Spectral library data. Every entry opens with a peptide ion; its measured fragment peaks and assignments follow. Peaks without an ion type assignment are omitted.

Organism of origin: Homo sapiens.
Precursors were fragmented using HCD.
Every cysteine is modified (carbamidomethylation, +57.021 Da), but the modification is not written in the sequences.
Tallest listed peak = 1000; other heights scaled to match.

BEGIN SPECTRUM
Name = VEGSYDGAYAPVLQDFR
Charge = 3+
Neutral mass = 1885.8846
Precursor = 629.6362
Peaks
[120.08:313] (immonium F)
[136.08:1000] (immonium Y)
[169.10:37] (internal AP)
[169.13:246] (internal PV-CO)
[175.12:82] (y1)
[197.13:131] (internal PV)
[201.12:109] (a2)
[229.12:102] (b2)
[235.11:68] (internal AY)
[283.14:89] (y4²⁺)
[322.19:337] (y2)
[437.74:275] (y7²⁺)
[565.27:134] (y4)
[678.36:292] (y5)
[761.31:75] (b8-H2O)
[777.42:128] (y6)
[779.32:81] (b8)
[874.48:720] (y7)
[945.52:76] (y8)
END SPECTRUM
Probability: 99%

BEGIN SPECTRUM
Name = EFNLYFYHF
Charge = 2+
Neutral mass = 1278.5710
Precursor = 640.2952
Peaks
[110.07:305] (immonium H)
[120.08:1000] (immonium F)
[136.08:416] (immonium Y)
[249.12:523] (a2)
[259.11:260] (b2-H2O)
[277.12:138] (b2)
[301.13:92] (internal YH)
[303.15:871] (y2)
[373.15:910] (b3-H2O)
[391.17:93] (b3)
[448.20:255] (y3-H2O)
[466.21:322] (y3)
[613.28:365] (y4)
[776.35:490] (y5)
[889.43:133] (y6)
[1003.46:255] (y7)
END SPECTRUM
Probability: 99%

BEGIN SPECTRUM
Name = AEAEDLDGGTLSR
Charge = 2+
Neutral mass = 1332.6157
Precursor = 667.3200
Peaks
[173.09:541] (a2)
[175.12:271] (y1)
[201.09:835] (b2)
[216.10:80] (internal GGT)
[316.11:167] (internal AED)
[375.24:86] (y3)
[533.31:81] (y5)
[590.33:1000] (y6)
[705.35:773] (y7)
[818.44:400] (y8)
[933.47:485] (y9)
[1062.51:279] (y10)
[1133.54:287] (y11)
END SPECTRUM
Probability: 99%

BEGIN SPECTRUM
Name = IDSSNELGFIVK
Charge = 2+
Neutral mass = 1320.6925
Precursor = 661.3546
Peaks
[120.08:200] (immonium F)
[129.10:232] (y1-H2O)
[130.09:200] (y1-NH3)
[147.08:84] (internal SS-CO)
[147.11:509] (y1)
[175.07:97] (internal SS)
[201.12:764] (a2)
[202.08:82] (internal SN)
[203.07:130] (internal DS)
[229.12:1000] (b2)
[244.09:161] (internal NE)
[246.18:500] (y2)
[298.14:85] (b3-H2O)
[316.15:150] (b3)
[318.18:254] (internal LGF)
[331.12:100] (internal SNE)
[357.18:137] (internal NEL)
[359.26:239] (y3)
[417.25:84] (internal GFIV)
[418.16:104] (internal SSNE)
[431.27:89] (internal LGFI)
[506.33:117] (y4)
[563.35:677] (y5)
[676.44:539] (y6)
[805.48:252] (y7)
[919.52:320] (y8)
[1006.56:247] (y9)
[1076.56:125] (y10-NH3)
[1093.59:658] (y10)
[1191.59:121] (y11-NH3)
[1208.61:641] (y11)
END SPECTRUM
Probability: 99%